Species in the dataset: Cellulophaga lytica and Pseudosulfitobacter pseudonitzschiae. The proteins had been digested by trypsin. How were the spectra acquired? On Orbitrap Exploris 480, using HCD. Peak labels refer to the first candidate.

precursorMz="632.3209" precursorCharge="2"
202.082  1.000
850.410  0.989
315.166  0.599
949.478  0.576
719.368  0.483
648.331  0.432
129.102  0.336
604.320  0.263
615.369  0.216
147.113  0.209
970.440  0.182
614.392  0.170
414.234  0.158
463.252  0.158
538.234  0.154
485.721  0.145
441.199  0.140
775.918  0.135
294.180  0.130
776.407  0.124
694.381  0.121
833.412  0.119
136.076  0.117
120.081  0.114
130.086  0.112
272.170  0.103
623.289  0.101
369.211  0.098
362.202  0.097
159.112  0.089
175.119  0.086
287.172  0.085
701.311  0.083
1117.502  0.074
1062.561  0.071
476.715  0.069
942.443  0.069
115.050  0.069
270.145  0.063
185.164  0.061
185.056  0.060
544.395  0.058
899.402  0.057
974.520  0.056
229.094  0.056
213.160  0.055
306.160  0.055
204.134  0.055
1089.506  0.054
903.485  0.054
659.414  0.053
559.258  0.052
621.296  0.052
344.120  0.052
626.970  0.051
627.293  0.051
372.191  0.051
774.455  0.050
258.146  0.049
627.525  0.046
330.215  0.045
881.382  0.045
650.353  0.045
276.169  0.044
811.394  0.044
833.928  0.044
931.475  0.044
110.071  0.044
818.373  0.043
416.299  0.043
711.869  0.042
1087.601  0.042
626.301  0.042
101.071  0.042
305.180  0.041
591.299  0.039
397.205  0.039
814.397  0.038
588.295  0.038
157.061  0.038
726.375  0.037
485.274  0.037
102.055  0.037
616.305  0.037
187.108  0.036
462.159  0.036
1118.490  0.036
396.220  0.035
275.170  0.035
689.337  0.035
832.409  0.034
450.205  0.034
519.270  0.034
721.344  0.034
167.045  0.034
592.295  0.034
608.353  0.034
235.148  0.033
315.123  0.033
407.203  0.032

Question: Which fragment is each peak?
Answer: {"147.113": "y1", "204.134": "y2", "305.180": "y3", "362.202": "y4", "463.252": "y5", "648.331": "y7", "719.368": "y8", "850.410": "y9", "949.478": "y10", "1062.561": "y11", "202.082": "b2", "315.166": "b3", "414.234": "b4", "129.102": "y1-H2O", "130.086": "y1-NH3", "187.108": "y2-NH3", "931.475": "y10-H2O", "185.056": "b2-NH3", "396.220": "b4-H2O", "397.205": "b4-NH3", "942.443": "b10-NH3", "287.172": "a3", "185.164": "int(IV-CO)", "213.160": "int(IV)", "101.071": "imm Q"}

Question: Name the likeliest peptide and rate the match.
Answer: SNIVMAGQTGTGK - 99%
Probably mixed in: HREDYPTAFK (2+), giving y2 294.180, b4 538.234, b7 899.402, b8 970.440, b9 1117.502